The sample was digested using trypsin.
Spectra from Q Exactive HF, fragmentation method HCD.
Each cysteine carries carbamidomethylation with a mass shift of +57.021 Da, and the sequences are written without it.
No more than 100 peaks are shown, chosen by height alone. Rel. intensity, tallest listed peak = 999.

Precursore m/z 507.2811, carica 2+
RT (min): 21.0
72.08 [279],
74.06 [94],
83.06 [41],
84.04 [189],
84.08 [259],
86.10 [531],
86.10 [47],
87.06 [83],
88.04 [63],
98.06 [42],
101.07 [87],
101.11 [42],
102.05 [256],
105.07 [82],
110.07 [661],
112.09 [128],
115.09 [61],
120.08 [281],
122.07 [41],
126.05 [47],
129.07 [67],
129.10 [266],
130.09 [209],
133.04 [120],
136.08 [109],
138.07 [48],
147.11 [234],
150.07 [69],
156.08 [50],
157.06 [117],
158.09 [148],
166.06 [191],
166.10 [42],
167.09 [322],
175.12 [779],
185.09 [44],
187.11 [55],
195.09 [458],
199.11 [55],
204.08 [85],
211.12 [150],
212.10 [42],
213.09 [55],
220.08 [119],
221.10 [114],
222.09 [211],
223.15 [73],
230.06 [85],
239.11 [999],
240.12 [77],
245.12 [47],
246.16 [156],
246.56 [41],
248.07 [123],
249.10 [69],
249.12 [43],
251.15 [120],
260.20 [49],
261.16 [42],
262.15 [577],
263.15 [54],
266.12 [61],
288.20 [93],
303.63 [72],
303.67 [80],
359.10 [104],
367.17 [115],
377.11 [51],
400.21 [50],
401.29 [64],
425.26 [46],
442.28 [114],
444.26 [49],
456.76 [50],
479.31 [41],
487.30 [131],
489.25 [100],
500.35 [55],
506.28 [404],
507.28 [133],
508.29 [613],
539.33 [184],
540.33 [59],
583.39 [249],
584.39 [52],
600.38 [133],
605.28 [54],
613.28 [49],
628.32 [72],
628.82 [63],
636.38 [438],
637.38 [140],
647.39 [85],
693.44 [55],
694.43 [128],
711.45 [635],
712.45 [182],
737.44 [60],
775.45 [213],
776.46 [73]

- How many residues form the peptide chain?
  It contains 8 residues.

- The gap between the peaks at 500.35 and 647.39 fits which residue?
  Peak-to-peak difference 147.04; matches methionine (M) with oxidation, residue mass 147.04.

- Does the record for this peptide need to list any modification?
  Yes, this peptide carries oxidation on M4.

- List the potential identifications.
  THQM(+15.99)VLLR
Reliability: 99%
Other candidates: none found

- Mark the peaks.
  72.08 = immonium V, 74.06 = a1, 84.04 = immonium Q-NH3, 86.10 = immonium L/I, 101.07 = immonium Q, 110.07 = immonium H, 112.09 = immonium R-NH3, 158.09 = y1-NH3, 175.12 = y1, 211.12 = a2, 221.10 = b2-H2O, 239.11 = b2, 240.12 = b2 isotope, 249.10 = b4-NH3++, 288.20 = y2, 367.17 = b3, 401.29 = y3, 456.76 = y7++, 500.35 = y4, 507.28 = precursor++, 583.39 = y5-CH4SO, 584.39 = y5-CH4SO isotope, 613.28 = b5, 647.39 = y5, 711.45 = y6-CH4SO, 712.45 = y6-CH4SO isotope, 775.45 = y6, 776.46 = y6 isotope